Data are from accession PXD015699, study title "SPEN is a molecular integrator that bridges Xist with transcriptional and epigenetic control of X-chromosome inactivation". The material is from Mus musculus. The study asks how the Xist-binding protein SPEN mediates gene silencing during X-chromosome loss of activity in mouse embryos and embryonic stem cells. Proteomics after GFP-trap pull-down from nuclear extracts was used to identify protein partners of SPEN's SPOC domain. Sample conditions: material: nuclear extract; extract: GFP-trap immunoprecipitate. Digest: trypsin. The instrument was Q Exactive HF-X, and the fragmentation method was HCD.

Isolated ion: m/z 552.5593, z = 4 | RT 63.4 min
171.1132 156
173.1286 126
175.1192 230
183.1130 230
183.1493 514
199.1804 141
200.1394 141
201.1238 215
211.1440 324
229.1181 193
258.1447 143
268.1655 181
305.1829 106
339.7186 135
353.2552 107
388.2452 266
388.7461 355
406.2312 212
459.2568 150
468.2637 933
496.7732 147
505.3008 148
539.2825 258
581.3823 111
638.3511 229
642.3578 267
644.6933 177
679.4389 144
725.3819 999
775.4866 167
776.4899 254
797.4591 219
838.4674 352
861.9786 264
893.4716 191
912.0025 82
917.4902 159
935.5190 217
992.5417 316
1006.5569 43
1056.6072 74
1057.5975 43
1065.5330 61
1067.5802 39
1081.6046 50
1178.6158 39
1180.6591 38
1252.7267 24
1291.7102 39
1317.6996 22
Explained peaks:
258.1447  b3
305.1829  y3
406.2312  y4
505.3008  y5
642.3578  y6
797.4591  y14 2+
861.9786  y15 2+
Peptide matches:
* SGLQVEDLNRLNIIHVTGTK - 0.90
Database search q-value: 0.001; From protein: Folylpolyglutamate synthase, mitochondrial (Fpgs, P48760); Protein positions: 86-105; Species: Mus musculus; Neutral mass: 2206.208 Da